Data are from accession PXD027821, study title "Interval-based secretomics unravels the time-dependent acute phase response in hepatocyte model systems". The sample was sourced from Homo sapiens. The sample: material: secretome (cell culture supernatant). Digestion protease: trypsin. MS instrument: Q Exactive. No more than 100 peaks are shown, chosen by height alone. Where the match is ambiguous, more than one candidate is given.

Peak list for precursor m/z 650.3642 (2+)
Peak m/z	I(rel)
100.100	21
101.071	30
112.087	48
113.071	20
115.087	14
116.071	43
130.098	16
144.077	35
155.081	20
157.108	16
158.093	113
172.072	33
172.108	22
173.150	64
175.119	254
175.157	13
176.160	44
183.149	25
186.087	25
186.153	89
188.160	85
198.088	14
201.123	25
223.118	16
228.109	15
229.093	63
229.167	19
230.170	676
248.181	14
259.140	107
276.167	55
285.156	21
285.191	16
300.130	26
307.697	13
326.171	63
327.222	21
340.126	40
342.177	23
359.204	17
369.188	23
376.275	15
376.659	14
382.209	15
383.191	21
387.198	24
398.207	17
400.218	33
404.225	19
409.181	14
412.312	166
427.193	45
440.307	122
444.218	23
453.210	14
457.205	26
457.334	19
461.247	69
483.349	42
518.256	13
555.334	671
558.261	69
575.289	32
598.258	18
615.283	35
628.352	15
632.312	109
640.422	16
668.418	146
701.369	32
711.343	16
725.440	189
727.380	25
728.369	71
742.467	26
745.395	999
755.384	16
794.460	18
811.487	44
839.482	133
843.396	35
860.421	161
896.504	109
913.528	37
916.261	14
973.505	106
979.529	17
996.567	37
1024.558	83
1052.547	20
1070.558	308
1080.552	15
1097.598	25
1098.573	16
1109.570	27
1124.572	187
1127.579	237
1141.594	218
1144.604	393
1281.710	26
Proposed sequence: [TMT6plex]-PIDLGNGQTR, probability 99%
Calculated mass: 1298.7146 Da
Precursor error: -0.5 ppm
Bond coverage: 9 of 9
Protein match: Fumarylacetoacetase (FAH, P16930)
Position in protein: 372-381
Observed mass: 1298.714 Da
Residues the ladder does not order: none
Peak identities: y1 at 175.119 | y2 at 276.167 | y3 at 404.225 | y4 at 461.247 | y5 at 575.289 | y6 at 632.312 | y7 at 745.395 | y8 at 860.421 | y9 at 973.505 | b1 at 327.222 | b2 at 440.307 | b3 at 555.334 | b4 at 668.418 | b5 at 725.440 | b6 at 839.482 | b7 at 896.504 | b8 at 1024.558 | y1-18 at 157.108 | y1-17 at 158.093 | y2-17 at 259.140 | y3-17 at 387.198 | y4-17 at 444.218 | y5-17 at 558.261 | y6-17 at 615.283 | y7-18 at 727.380 | y7-17 at 728.369 | y8-17 at 843.396 | a2 at 412.312 | a4 at 640.422 | a6 at 811.487 | a8 at 996.567 | int(GN-28) at 144.077 | int(GN) at 172.072 | int(GQ) at 186.087 | int(GNG) at 229.093 | int(LGN) at 285.156 | int(NGQ) at 300.130 | int(LGNG) at 342.177 | Q immonium at 101.071 | R-17 immonium at 112.087 | tag ion at 230.170